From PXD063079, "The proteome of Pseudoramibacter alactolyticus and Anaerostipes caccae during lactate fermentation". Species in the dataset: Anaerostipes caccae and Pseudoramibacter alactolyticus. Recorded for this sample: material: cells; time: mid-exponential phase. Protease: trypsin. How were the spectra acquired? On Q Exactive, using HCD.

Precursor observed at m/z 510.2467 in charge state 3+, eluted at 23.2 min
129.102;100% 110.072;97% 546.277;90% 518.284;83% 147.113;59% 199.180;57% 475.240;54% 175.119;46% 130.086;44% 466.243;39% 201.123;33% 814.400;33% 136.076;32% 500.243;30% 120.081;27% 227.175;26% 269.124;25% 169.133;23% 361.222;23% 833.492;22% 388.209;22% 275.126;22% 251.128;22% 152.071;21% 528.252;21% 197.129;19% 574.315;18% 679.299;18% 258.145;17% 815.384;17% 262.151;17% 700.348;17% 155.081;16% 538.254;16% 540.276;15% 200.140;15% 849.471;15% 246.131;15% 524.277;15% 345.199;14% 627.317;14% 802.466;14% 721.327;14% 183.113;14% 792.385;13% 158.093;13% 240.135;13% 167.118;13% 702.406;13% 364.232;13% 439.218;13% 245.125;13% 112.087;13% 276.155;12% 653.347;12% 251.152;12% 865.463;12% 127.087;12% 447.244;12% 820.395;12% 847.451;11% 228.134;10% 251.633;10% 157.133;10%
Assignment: GRFNAPGNIM[+31.9898]YEK, 90%
Elemental formula: C66H101N19O21S | Theoretical neutral mass: 1527.7140 Da | Precursor mass error: +2.8 ppm | Matched intensity: 40% | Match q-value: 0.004 | Protein: FAD dependent oxidoreductase (HMP0721_2298, E6MJW3) | Protein positions: 82-94 | Species: Pseudoramibacter alactolyticus | Measured neutral mass: 1527.718 Da | Order taken from the database: G1-N4, P6-G7, I9-M10
Annotated peaks:
* 129.102 = y1-H2O
* 546.277 = b5
* 518.284 = a5
* 147.113 = y1
* 475.240 = b4
* 130.086 = y1-NH3
* 814.400 = b8
* 136.076 = immonium Y
* 120.081 = immonium F
* 269.124 = internal-PGN
* 258.145 = y2-H2O
* 700.348 = b7
* 439.218 = y3
* 112.087 = immonium R-NH3
* 276.155 = y2
* 447.244 = a4